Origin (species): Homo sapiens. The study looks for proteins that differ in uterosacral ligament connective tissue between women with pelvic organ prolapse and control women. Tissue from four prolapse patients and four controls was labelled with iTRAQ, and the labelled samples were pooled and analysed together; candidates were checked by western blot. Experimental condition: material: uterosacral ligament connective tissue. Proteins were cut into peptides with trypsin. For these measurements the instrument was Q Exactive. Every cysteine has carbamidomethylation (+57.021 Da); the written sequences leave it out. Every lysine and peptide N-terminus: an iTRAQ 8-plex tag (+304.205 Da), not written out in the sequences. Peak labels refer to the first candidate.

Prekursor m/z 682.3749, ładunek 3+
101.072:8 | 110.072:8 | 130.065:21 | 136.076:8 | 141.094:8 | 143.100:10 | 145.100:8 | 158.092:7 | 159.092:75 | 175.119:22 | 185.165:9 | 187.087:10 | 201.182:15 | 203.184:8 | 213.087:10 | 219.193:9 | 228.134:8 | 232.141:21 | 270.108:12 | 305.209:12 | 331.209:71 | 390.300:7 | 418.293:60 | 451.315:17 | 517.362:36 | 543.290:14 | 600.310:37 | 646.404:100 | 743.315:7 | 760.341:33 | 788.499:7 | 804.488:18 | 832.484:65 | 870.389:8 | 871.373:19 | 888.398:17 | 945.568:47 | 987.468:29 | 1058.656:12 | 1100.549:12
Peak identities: 175.119 = y1 +R | 232.141 = y2 +G | 331.209 = y3 +V | 543.290 = y5 +PD | 600.310 = y6 +G | 760.341 = y7 +C | 888.398 = y8 +Q | 987.468 = y9 +V | 1100.549 = y10 +I | 418.293 = b1 +L | 517.362 = b2 +V | 646.404 = b3 +E | 832.484 = b4 +W | 945.568 = b5 +I | 1058.656 = b6 +I | 158.092 = y1-NH3 | 743.315 = y7-NH3 | 870.389 = y8-H2O | 871.373 = y8-NH3 | 390.300 = a1 | 804.488 = a4 | 213.087 = int(PD) | 228.134 = int(VQ) | 270.108 = int(GPD) | 101.072 = immonium Q | 159.092 = immonium W
Matches:
* LVEWIIVQCGPDVGR [99%]
Modified residues: only the fixed ones
Molecular formula: C85[13C]7H149N24[15N]O25S
From protein: Transgelin (TAGLN, Q01995)
Residues whose order the peaks leave open: P11-D12